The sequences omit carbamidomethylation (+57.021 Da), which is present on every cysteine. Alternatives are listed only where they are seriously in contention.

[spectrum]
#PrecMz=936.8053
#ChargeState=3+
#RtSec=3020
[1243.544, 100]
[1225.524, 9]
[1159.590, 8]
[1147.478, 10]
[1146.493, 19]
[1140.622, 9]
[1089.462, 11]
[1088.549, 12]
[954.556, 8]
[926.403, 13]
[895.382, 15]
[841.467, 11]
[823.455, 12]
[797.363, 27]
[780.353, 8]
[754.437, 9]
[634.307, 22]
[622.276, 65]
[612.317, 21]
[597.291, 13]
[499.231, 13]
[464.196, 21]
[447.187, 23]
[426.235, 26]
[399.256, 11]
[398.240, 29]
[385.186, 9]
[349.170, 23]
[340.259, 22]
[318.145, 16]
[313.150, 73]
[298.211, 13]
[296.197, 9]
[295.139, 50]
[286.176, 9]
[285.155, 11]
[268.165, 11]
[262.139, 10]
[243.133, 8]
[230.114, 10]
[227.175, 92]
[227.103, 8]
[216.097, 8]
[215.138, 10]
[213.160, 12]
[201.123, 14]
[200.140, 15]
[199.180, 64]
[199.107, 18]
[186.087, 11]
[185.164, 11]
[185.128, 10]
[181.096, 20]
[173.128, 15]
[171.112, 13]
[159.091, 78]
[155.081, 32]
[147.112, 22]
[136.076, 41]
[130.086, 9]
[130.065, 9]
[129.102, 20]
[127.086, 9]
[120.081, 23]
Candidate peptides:
#1 VLIATGGRSVWPTNIPGYEYGIDSDK 0.90
Molecular formula: C127H194N32O40 | Monoisotopic mass: 2807.4130 Da | Precursor error: -6.7 ppm | Backbone bonds with an ion: 12 of 25 | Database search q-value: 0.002 | Precursor neutral mass: 2807.394 Da
Annotated peaks: 129.102 is y(1)-H2O, 130.086 is y(1)-NH3, 136.076 is Imm-Y, 147.112 is y(1), 159.091 is Imm-W, 185.164 is a(2), 213.160 is b(2), 216.097 is int TGG, 230.114 is int ATG, 262.139 is y(2), 268.165 is int IPG, 286.176 is int IAT, 295.139 is int PTN-H2O, 298.211 is int LIA, 313.150 is int PTN, 318.145 is int PGY, 349.170 is y(3), 385.186 is int WPT, 399.256 is int LIAT, 426.235 is int PTNI, 447.187 is int PGYE, 464.196 is y(4), 499.231 is int WPTN, 622.276 is y(11)++, 634.307 is y(6), 797.363 is y(7), 823.455 is b(16)-NH3++, 926.403 is y(8), 954.556 is b(10), 1089.462 is y(9), 1146.493 is y(10), 1225.524 is y(11)-H2O, 1243.544 is y(11)

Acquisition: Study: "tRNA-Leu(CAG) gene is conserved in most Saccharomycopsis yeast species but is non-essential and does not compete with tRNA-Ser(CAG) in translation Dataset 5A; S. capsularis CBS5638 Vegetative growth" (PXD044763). Organism(s): Saccharomycopsis capsularis. The sample: strain: CBS5638; material: cells; time: 3 days (vegetative growth); medium: YPD agar. The protease here was trypsin. Instrument = Q Exactive; fragmentation = HCD.